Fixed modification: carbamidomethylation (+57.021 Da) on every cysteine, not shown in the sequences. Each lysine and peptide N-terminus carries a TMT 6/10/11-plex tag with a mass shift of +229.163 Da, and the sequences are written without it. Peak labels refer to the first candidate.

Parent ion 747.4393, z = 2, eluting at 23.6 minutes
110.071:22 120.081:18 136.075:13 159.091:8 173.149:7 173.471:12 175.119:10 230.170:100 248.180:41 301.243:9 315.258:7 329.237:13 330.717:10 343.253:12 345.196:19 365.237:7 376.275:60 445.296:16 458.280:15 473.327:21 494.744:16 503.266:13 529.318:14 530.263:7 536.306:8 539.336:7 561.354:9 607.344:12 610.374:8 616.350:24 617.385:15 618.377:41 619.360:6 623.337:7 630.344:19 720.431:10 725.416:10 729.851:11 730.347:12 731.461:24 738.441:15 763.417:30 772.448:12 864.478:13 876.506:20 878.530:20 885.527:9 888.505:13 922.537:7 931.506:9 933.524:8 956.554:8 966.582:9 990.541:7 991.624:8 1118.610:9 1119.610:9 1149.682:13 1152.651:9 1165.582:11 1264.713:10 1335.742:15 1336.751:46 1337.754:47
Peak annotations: 376.275 (y1), 561.354 (y3), 618.377 (y4), 731.461 (y5), 878.530 (y6), 991.624 (y7), 1149.682 (y9), 345.196 (b1), 503.266 (b3), 616.350 (b4), 763.417 (b5), 876.506 (b6), 933.524 (b7), 990.541 (b8), 1118.610 (b9), 738.441 (precursor-H2O^2), 120.081 (immonium F), 230.170 (tag ion), 1119.610 (b9 isotope)
Peptide call: N(deam)GTLFLGGQK
Chance of being right: 0.99
Precursor mass error: -1.0 ppm
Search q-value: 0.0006
Source protein: T-complex protein 1 subunit alpha (CTHT_0036130, G0S7A2)
Location: 10-19
Protein's organism: Chaetomium thermophilum
Neutral mass: 1492.864 Da
Order not fixed by the main ion series: G2-T3

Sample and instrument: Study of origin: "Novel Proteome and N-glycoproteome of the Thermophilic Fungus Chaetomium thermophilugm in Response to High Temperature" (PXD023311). The sample was taken from Thermochaetoides thermophila. Experimental condition: strain: CGMCC 3.17990; material: mycelium; medium: CCM medium; time: 3 days growth; temperature: 30, 50 and 55 °C mixed in one TMT set; fraction: 12. Cleavage enzyme: trypsin. Fragmentation: HCD; instrument: Q Exactive Plus.